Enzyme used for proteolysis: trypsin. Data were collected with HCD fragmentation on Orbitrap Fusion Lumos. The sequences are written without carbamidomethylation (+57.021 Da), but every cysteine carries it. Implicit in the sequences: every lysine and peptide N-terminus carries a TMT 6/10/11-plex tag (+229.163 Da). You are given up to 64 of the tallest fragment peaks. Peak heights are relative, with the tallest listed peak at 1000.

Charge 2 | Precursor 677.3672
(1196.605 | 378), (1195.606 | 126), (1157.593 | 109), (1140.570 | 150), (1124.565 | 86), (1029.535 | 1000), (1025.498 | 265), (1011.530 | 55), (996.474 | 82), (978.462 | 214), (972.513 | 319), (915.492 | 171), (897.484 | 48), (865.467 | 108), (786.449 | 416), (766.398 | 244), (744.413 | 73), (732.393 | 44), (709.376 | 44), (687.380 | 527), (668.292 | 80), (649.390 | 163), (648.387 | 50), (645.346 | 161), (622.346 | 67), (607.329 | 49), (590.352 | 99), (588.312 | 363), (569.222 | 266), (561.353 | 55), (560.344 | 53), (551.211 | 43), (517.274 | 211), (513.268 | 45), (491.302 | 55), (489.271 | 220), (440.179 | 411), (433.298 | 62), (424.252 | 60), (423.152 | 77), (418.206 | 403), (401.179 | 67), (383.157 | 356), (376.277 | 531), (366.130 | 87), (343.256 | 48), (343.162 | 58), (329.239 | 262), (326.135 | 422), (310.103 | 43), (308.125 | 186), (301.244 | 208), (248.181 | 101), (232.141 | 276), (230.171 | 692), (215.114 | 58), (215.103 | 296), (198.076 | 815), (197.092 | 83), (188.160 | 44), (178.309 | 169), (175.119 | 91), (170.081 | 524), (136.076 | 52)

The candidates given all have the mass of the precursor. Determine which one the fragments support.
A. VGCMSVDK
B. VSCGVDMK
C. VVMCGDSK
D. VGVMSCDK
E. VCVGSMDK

Which one? E, VCVGSMDK. Matching b and y ions: 5 for A, 6 for B, 4 for C, 5 for D and 11 for E.

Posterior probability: 99%
Marked peaks: whole tag (230.171) | a1 (301.244) | b1 (329.239) | y1 (376.277) | b2 (489.271) | y2 (491.302) | a3 (560.344) | y3 (622.346) | y4 (709.376) | b5 (732.393) | y5 (766.398) | y6 (865.467) | b7 (978.462) | y7 (1025.498)